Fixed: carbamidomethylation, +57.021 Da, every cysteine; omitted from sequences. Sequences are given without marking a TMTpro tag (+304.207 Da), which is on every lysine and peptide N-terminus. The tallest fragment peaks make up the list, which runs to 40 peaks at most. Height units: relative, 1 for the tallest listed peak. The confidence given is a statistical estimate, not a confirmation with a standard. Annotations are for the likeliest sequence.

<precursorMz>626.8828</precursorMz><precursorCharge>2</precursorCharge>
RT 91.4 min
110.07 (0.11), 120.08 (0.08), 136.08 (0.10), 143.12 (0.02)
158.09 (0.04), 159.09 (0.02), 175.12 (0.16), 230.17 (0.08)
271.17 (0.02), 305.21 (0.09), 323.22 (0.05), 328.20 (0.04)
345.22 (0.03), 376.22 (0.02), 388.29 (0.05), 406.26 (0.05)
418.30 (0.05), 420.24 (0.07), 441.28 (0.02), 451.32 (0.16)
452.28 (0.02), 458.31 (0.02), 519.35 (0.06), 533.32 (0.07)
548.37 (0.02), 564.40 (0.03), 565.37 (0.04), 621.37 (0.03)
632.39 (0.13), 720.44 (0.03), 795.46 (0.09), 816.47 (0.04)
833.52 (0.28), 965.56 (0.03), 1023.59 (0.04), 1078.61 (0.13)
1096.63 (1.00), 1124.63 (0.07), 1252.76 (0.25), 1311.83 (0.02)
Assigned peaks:
* 175.12 = y(1) +R
* 345.22 = y(3) +GL
* 458.31 = y(4) +I
* 621.37 = y(5) +Y
* 720.44 = y(6) +V
* 833.52 = y(7) +I
* 420.24 = b(1) +D
* 533.32 = b(2) +I
* 632.39 = b(3) +V
* 795.46 = b(4) +Y
* 965.56 = b(6) +IG
* 158.09 = y(1)-NH3
* 271.17 = y(2)-NH3
* 328.20 = y(3)-NH3
* 441.28 = y(4)-NH3
* 1252.76 = prec
* 376.22 = int(IVY)
* 136.08 = Imm-Y
* 305.21 = cleaved tag
Proposed peptides:
1. DIVYIGLR (near certain, 99%)
Monoisotopic mass: 1251.7512 Da | Bond coverage: 7 of 7 | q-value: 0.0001

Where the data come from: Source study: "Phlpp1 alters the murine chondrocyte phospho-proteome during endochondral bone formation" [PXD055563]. The specimen is from Mus musculus. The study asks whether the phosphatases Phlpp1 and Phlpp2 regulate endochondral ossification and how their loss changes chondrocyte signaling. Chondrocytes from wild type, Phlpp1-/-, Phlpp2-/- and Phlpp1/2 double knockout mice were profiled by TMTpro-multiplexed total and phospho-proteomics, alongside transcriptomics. The sample: material: chondrocytes; extract: total protein (unenriched); fraction: 10. The peptides come from proteins digested with trypsin. Tandem mass spectra were obtained on Orbitrap Fusion Lumos.